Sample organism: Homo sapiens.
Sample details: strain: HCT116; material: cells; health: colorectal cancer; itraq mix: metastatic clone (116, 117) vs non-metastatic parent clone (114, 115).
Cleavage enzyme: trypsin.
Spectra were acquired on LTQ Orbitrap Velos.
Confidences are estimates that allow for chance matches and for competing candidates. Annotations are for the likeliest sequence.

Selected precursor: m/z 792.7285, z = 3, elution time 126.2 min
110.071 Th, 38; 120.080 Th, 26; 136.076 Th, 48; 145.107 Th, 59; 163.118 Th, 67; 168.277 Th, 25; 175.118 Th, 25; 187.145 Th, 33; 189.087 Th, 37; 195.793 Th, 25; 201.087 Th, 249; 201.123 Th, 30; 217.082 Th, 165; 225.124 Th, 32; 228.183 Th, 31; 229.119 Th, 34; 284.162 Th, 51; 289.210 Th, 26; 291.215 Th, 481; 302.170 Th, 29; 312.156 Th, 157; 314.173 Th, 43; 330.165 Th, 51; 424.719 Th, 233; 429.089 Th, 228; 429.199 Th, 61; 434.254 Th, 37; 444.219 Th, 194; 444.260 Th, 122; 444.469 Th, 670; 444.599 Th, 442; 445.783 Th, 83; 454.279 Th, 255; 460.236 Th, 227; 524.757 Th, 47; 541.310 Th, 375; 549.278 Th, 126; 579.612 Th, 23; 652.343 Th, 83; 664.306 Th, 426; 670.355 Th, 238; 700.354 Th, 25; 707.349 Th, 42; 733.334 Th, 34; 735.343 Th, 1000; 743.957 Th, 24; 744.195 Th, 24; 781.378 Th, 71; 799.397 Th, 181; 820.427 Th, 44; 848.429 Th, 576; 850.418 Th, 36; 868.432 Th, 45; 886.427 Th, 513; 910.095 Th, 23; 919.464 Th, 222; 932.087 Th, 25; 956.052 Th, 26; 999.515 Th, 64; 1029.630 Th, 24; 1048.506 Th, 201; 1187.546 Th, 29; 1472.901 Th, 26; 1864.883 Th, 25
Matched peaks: 291.215 = y1 +K[+144.1021] | 454.279 = y2 +Y | 541.310 = y3 +S | 670.355 = y4 +E | 799.397 = y5 +E | 886.427 = y6 +S | 999.515 = y7 +L | 434.254 = b3 +[+144.1021]-AAF | 549.278 = b4 +D | 664.306 = b5 +D | 735.343 = b6 +A | 848.429 = b7 +I | 919.464 = b8 +A | 1048.506 = b9 +E | 652.343 = y4-H2O | 781.378 = y5-H2O | 707.349 = a6 | 189.087 = internal DT-CO | 201.087 = internal AE | 201.123 = internal LS | 217.082 = internal DT | 229.119 = internal LD | 284.162 = internal TLS-H2O | 302.170 = internal TLS | 312.156 = internal LDT-H2O | 314.173 = internal IAE | 330.165 = internal LDT | 429.199 = internal AELD | 120.080 = immonium F | 136.076 = immonium Y
Peptide: [+144.1021]-AAFDDAIAELDTLSEESYK[+144.1021] - 0.99
Mods: an iTRAQ 4-plex tag on the N-terminus and an iTRAQ 4-plex tag on K19
Elemental formula: C99[13C]6H162N22[15N]2O38
Protein: 14-3-3 protein epsilon (YWHAE, P62258)
Protein positions: 197-215
Observed mass: 2375.164 Da
Residues the ladder does not order: A1-F3, L10-T12